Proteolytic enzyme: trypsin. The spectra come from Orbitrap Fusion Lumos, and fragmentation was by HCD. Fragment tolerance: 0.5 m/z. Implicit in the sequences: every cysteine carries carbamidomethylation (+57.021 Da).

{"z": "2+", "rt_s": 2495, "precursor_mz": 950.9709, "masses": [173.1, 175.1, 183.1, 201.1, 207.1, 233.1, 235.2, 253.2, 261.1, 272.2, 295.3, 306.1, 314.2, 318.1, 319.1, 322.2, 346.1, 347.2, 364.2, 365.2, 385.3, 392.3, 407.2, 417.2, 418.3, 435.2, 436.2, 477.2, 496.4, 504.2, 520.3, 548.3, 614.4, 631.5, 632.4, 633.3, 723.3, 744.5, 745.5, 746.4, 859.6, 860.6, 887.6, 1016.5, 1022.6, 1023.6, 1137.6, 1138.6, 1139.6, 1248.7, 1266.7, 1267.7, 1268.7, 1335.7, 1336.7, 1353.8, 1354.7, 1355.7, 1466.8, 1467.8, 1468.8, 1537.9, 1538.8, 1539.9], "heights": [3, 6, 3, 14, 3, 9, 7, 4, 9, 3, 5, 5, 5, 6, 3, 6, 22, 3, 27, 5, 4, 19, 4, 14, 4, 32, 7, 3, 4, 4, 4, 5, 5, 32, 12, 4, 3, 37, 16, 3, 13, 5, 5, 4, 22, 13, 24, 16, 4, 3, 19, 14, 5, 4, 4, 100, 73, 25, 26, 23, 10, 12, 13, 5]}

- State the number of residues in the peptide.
  The peptide is 16 residues long.

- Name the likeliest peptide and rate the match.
  EAYAISEDYDLPVLFR
Conf.: 99%

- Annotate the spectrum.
  175.1 is y1 +R, 322.2 is y2 +F, 631.5 is y5 +PVL, 744.5 is y6 +L, 859.6 is y7 +D, 1022.6 is y8 +Y, 1137.6 is y9 +D, 1266.7 is y10 +E, 1353.8 is y11 +S, 1466.8 is y12 +I, 1537.9 is y13 +A, 201.1 is b2 +EA, 364.2 is b3 +Y, 548.3 is b5 +AI, 614.4 is y5-NH3, 1248.7 is y10-H2O, 1335.7 is y11-H2O, 1336.7 is y11-NH3, 183.1 is b2-H2O, 346.1 is b3-H2O, 417.2 is b4-H2O, 173.1 is a2, 407.2 is a4, 520.3 is a5, 435.2 is b4 or y3, 365.2 is b3 13C, 632.4 is y5 13C, 745.5 is y6 13C, 860.6 is y7 13C, 1023.6 is y8 13C, 1138.6 is y9 13C, 1267.7 is y10 13C, 1354.7 is y11 13C, 1467.8 is y12 13C, 1538.8 is y13 13C

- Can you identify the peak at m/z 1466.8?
  Peak m/z 1466.8 -> y12: the last 12 residues (ISEDYDLPVLFR), charge 1+.

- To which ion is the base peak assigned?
  Peak m/z 1353.8 -> y11: the last 11 residues (SEDYDLPVLFR), charge 1+.